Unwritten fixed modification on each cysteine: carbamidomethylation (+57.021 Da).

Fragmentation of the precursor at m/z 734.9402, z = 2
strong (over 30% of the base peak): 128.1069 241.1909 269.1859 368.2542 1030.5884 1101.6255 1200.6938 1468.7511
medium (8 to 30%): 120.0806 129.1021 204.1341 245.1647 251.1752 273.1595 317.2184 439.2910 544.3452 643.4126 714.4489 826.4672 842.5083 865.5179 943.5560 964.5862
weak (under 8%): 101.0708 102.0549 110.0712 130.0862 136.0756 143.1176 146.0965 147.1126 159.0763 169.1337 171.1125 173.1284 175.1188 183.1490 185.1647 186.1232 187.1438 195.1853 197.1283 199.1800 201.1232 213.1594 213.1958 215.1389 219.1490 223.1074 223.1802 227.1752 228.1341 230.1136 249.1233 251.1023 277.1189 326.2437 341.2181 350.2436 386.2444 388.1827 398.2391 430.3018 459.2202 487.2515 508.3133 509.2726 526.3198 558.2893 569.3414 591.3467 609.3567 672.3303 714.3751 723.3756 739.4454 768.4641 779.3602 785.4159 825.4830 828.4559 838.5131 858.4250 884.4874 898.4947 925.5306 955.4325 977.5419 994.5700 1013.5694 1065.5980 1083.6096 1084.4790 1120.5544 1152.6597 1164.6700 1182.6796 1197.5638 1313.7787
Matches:
  (ac)-LLVASTQAVNLIGK, probability 75%
  something unlisted, probability 25%
Precursor neutral mass: 1467.866 Da
Assigned peaks: y1 at 147.1126, y2 at 204.1341, y3 at 317.2184, y4 at 430.3018, y5 at 544.3452, y6 at 643.4126, y7 at 714.4489, y8 at 842.5083, y9 at 943.5560, y10 at 1030.5884, y11 at 1101.6255, y12 at 1200.6938, y13 at 1313.7787, b2 at 269.1859, b3 at 368.2542, b4 at 439.2910, b5 at 526.3198, b8 at 826.4672, b9 at 925.5306, b11 at 1152.6597, y1-H2O at 129.1021, y1-NH3 at 130.0862, y2-H2O at 186.1232, y8-NH3 at 825.4830, y10-NH3 at 1013.5694, y11-H2O at 1083.6096, y12-H2O at 1182.6796, b2-H2O at 251.1752, b3-H2O at 350.2436, b5-H2O at 508.3133, b6-H2O at 609.3567, a1 at 128.1069, a2 at 241.1909, int VA-CO at 143.1176, int AS at 159.0763, int VA at 171.1125, int LV-CO at 185.1647, int LI-CO at 199.1800, int LV at 213.1594, int LI at 227.1752, int NL at 228.1341, int TQ at 230.1136, int NLI at 341.2181, int ASTQ at 388.1827, int AVNL at 398.2391, Imm-Q at 101.0708

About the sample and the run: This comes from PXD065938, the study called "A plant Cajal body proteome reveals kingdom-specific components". Sample: Nicotiana benthamiana. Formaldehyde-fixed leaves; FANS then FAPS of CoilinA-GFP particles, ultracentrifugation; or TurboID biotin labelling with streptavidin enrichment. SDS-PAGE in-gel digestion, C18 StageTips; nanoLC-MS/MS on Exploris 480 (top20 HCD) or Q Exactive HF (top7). Experimental condition: material: leaf nuclear fractions and isolated Cajal bodies; extract: fluorescence-activated sorted nuclei and particles, crosslink reversed; method: label-free, Orbitrap Exploris 480, top20 HCD; pooled peak list. Protease used: trypsin. These are deconvoluted peaks, so an ion of higher charge, the precursor included, can appear at its 1+ m/z.